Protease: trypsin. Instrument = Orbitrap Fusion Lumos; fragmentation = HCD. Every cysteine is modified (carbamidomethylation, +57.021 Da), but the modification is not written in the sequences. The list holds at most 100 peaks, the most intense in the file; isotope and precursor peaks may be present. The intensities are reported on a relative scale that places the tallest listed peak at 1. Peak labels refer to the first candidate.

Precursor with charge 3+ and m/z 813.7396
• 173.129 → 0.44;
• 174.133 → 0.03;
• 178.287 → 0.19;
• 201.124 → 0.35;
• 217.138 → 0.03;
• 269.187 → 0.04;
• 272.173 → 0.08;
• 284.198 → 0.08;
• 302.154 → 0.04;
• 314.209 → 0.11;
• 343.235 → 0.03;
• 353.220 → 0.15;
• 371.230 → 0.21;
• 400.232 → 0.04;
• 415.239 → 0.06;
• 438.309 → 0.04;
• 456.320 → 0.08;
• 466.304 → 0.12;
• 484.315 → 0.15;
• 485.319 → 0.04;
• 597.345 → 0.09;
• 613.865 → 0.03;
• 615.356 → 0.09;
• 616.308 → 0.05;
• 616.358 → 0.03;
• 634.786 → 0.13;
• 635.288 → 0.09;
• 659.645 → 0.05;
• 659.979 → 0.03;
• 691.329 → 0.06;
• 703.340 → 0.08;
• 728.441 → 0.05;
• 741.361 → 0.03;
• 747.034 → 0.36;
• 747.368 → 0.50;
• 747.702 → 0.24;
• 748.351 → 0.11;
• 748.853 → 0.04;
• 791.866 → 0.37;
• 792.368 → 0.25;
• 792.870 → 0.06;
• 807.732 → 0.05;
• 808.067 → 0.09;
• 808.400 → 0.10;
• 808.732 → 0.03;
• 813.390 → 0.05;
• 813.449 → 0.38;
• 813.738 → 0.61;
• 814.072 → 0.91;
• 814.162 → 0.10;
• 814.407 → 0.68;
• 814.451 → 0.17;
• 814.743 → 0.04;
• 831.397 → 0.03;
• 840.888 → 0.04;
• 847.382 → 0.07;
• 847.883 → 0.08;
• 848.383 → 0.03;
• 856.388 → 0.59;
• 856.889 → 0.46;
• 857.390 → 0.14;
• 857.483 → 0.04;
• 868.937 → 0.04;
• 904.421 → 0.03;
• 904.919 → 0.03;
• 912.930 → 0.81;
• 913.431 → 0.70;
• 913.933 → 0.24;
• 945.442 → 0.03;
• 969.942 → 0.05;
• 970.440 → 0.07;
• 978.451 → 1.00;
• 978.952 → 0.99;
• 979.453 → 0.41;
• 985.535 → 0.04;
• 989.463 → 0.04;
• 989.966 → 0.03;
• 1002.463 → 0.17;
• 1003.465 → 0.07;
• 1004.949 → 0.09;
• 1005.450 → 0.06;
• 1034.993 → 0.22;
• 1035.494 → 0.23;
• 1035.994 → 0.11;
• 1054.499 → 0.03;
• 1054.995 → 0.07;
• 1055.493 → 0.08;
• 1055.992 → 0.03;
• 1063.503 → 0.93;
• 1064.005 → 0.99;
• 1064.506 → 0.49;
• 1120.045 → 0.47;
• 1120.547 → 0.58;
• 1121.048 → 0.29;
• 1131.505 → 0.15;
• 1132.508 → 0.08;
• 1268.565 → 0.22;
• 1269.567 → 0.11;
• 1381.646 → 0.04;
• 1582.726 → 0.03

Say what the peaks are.
- y2 +PR, 272.173
- y3 +Q, 400.232
- y5 +SE, 616.308
- y6 +S, 703.340
- y7 +Q, 831.397
- y8 +N, 945.442
- y9 +G, 1002.463
- y10 +E, 1131.505
- y11 +H, 1268.565
- y11++, 634.786
- y12 +I, 1381.646
- y12++, 691.329
- y13++ +N, 748.351
- y14 +S, 1582.726
- y14++, 791.866
- y15++ +E, 856.388
- y16++ +I, 912.930
- y17++ +M, 978.451
- y18++ +L, 1034.993
- y19++ +G, 1063.503
- y20++ +I, 1120.045
- y20+++, 747.034
- b2 +SI, 201.124
- b3 +I, 314.209
- b4 +G, 371.230
- b5 +L, 484.315
- b6 +M, 615.356
- b7 +I, 728.441
- b8 +E, 857.483
- b16++, 868.937
- y15-H2O++, 847.382
- y15-NH3++, 847.883
- y17-NH3++, 969.942
- y19-H2O++, 1054.499
- y19-NH3++, 1054.995
- b4-H2O, 353.220
- b5-H2O, 466.304
- b6-H2O, 597.345
- a2, 173.129
- a4, 343.235
- a5, 456.320
- precursor-H2O+++, 807.732
- precursor-NH3+++, 808.067
- precursor+++, 813.738
- internal-IIG, 284.198
- internal-GLM, 302.154
- internal-IGLM, 415.239
- a2 M+1, 174.133
- b5 M+1, 485.319
- b6 M+1, 616.358
- y11++ M+1, 635.288
- y20+++ M+1, 747.368
- y20+++ M+2, 747.702
- y13++ M+1, 748.853
- y14++ M+1, 792.368
- y14++ M+2, 792.870
- precursor-NH3+++ M+1, 808.400
- precursor-NH3+++ M+2, 808.732
- precursor+++ M+1, 814.072
- precursor+++ M+2, 814.407
- precursor+++ M+3, 814.743
- y15-NH3++ M+1, 848.383
- y15++ M+1, 856.889
- y15++ M+2, 857.390
- y16++ M+1, 913.431
- y16++ M+2, 913.933
- y17-NH3++ M+1, 970.440
- y17++ M+1, 978.952
- y17++ M+2, 979.453
- y9 M+1, 1003.465
- y18++ M+1, 1035.494
- y18++ M+2, 1035.994
- y19-NH3++ M+1, 1055.493
- y19-NH3++ M+2, 1055.992
- y19++ M+1, 1064.005
- y19++ M+2, 1064.506
- y20++ M+1, 1120.547
- y20++ M+2, 1121.048
- y10 M+1, 1132.508
- y11 M+1, 1269.567

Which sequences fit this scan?
SIIGLMIESNIHEGNQSSEQPR [99%]